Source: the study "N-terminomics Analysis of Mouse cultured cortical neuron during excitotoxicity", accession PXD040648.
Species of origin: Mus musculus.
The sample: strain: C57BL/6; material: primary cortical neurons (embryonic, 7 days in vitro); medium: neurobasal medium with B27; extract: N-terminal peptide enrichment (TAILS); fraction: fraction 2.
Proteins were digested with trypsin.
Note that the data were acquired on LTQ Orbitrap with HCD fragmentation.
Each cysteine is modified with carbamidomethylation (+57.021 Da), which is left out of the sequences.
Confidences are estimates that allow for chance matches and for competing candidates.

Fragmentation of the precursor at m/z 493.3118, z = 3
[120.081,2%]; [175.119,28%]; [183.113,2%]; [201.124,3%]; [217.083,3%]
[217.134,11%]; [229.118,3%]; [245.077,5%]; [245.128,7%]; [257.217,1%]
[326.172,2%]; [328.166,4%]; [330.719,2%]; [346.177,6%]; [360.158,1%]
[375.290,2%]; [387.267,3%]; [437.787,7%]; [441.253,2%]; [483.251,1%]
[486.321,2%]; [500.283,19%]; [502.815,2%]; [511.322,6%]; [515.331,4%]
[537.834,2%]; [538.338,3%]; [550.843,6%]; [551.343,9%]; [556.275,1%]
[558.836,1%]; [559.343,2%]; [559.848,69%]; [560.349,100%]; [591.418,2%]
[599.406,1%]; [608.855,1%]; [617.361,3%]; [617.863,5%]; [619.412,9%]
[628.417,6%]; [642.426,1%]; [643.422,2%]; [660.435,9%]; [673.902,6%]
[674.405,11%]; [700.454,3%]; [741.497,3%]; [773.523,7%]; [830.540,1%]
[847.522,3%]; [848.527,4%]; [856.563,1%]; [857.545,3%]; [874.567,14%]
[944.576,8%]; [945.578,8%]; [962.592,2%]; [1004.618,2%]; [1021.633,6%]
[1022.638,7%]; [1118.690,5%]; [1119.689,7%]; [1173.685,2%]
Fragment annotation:
ion	m/z
y1	175.119
y4	500.283
y5	660.435
y5(2+)	330.719
y6	773.523
y6(2+)	387.267
y7	874.567
y7(2+)	437.787
y8	1021.633
y8(2+)	511.322
y9	1118.690
y9(2+)	559.848
y10(2+)	617.361
y11(2+)	673.902
y5-H2O	642.426
y7-H2O	856.563
y7-NH3	857.545
y8-NH3	1004.618
y9-H2O(2+)	550.843
int LD-CO	201.124
int PF-CO	217.134
int LD	229.118
int PF	245.128
int LDP	326.172
int PFT-H2O	328.166
int PFT	346.177
int DPF	360.158
int TIK[Dimethyl:2H(4)]	375.290
int K[Dimethyl:2H(4)]PLD	486.321
int PFTIK[Dimethyl:2H(4)]	619.412
F immonium	120.081
y10(2+)+i	617.863
y8+i	1022.638
Likeliest peptide: [Dimethyl:2H(4)]-VLDPFTIK[Dimethyl:2H(4)]PLDR (confidence 90%)
PTMs: a deuterated dimethyl label on the N-terminus and a deuterated dimethyl label on K8; Theoretical neutral mass: 1476.9156 Da; Intensity explained: 56%; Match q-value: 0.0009; From protein: Transketolase (Tkt, P40142); Organism: Mus musculus; Residues whose order the peaks leave open: P9-D11